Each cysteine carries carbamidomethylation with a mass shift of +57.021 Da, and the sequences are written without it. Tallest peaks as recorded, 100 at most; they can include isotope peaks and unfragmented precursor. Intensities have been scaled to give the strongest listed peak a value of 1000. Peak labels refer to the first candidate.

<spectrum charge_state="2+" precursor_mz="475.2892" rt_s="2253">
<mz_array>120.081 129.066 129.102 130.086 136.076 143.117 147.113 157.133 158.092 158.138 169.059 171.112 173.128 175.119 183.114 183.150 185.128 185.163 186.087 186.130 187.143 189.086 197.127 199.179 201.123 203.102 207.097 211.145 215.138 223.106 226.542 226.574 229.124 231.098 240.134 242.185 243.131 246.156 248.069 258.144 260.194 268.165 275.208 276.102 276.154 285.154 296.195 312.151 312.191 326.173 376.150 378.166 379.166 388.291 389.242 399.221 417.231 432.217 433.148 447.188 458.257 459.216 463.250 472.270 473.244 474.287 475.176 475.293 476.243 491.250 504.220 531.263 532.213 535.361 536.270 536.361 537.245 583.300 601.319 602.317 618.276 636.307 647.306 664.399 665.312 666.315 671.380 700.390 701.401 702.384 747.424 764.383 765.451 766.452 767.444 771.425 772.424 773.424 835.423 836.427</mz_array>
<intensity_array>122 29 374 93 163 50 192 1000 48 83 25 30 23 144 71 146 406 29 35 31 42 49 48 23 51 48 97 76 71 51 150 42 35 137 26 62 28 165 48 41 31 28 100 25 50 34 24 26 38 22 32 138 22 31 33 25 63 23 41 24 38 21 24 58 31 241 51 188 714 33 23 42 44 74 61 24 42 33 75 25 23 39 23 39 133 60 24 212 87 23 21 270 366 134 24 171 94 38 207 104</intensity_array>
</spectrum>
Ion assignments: 147.113 y1 +K, 275.208 y2 +K, 388.291 y3 +L, 535.361 y4 +F, 664.399 y5 +E, 765.451 y6 +T, 185.128 b2 +AI, 129.102 y1-H2O, 130.086 y1-NH3, 268.165 b3-H2O, 157.133 a2, 475.293 prec++, 378.166 internal TEF, 491.250 internal ITEF, 120.081 imm. F, 158.138 a2 13C, 186.130 b2 13C, 379.166 internal TEF 13C, 536.361 y4 13C, 766.452 y6 13C
Top hit: AITEFLKK
Probability correct: 99%
Modified residues: none
Intensity explained: 38%
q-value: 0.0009
Source protein: Indolepyruvate oxidoreductase subunit IorA (Ferpe_0303, H9UAA1)
Location: 285-292
Species: Fervidobacterium pennivorans
Precursor neutral mass: 948.564 Da

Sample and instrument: Sample from Fervidobacterium pennivorans DSM 9078. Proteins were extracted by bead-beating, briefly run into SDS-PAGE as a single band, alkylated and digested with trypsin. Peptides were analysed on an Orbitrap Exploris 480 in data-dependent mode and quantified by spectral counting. The protein sample was treated with trypsin for digestion. Note that the instrument was Orbitrap Exploris 480.